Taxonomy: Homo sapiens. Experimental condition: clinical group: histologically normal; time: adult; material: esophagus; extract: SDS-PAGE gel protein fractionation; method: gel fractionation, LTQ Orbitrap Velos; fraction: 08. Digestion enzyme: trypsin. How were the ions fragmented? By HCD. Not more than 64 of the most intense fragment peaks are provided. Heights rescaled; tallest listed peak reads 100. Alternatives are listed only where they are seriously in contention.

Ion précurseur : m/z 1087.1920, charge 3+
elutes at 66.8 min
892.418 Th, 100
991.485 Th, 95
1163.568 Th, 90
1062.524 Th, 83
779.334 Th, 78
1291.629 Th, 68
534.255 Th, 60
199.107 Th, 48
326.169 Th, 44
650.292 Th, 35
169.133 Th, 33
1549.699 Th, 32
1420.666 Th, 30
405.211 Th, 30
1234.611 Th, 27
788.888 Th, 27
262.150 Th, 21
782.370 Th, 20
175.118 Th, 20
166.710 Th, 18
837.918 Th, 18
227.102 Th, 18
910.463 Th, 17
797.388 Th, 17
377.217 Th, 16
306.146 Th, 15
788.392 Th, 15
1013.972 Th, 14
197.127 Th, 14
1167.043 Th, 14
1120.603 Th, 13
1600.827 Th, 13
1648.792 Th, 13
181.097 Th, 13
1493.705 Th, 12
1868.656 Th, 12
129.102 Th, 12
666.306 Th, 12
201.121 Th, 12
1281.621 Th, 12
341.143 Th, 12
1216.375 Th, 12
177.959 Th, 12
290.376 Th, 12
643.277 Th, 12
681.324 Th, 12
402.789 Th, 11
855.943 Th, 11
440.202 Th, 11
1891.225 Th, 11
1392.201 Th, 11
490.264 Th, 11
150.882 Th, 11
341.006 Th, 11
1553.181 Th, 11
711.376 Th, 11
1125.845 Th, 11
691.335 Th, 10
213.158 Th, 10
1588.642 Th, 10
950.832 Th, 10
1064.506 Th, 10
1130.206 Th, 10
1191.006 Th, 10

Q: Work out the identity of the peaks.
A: {"int(PV-CO)": 169.13, "y1": 175.12, "int(PV)": 197.13, "a2": 199.11, "int(VL)": 213.16, "b2": 227.10, "y2": 262.15, "b3-H2O": 306.15, "int(PVE)": 326.17, "int(FTK)": 377.22, "b4-H2O": 405.21, "y4": 490.26, "b5-H2O": 534.26, "y5": 650.29, "b6-H2O": 681.32, "y6": 779.33, "b7-H2O": 782.37, "b14-H2O++": 797.39, "b15++": 855.94, "y7": 892.42, "b8-H2O": 910.46, "y8": 991.49, "y9": 1062.52, "b10-H2O": 1120.60, "y10": 1163.57, "y11": 1234.61, "y12": 1291.63, "y13": 1420.67, "b13-NH3": 1493.71, "y14": 1549.70, "y15": 1648.79}

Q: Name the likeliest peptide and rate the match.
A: {"EPPVEFTKPLEDQTVEEGATAVLEC[Carbamidomethyl]EVSR": "99%"}

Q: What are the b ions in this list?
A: b2 and b15.

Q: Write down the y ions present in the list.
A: y1, y2, y4, y5, y6, y7, y8, y9, y10, y11, y12, y13, y14 and y15.

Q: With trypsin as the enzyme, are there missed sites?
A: No missed sites.